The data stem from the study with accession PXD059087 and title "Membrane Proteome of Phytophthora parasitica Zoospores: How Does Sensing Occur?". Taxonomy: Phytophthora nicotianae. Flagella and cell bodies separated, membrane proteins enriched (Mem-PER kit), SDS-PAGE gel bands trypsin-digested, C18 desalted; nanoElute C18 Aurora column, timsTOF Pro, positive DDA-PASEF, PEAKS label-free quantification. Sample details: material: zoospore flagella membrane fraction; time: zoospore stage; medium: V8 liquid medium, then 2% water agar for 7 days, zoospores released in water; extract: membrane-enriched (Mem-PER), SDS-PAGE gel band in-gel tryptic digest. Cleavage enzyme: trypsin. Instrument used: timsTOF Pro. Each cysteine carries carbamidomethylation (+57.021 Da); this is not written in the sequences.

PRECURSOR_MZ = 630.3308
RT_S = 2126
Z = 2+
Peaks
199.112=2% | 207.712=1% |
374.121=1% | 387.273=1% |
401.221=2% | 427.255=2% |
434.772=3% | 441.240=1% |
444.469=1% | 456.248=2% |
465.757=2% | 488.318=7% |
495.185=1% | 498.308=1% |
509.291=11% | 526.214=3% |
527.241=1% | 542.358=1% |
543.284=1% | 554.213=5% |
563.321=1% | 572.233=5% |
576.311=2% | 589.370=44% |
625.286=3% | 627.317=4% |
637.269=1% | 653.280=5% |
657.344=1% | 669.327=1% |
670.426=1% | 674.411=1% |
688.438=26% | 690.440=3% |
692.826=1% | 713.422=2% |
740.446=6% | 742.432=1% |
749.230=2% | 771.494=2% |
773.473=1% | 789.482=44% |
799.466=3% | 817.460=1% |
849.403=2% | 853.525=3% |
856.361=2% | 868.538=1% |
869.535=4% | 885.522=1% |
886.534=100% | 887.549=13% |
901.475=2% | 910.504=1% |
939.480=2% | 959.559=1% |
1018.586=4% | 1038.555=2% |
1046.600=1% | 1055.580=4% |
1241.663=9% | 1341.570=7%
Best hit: [Gln->pyro-Glu]-QMMPTVTTVIR (confidence 99%)
Molecular formula: C54H94N14O16S2
Calculated mass: 1258.6414 Da
Bond coverage: 7 of 10
Interpreted peaks: 886.534 y8+; 789.482 y7+; 589.370 y5+; 688.438 y6+; 509.291 y9++; 488.318 y4+; 653.280 b6-H2O+; 554.213 b5-H2O+; 434.772 y8-H2O++; 856.361 b8-NH3+; 387.273 y3+; 868.538 y8-H2O+; 670.426 y6-H2O+; 374.121 b3+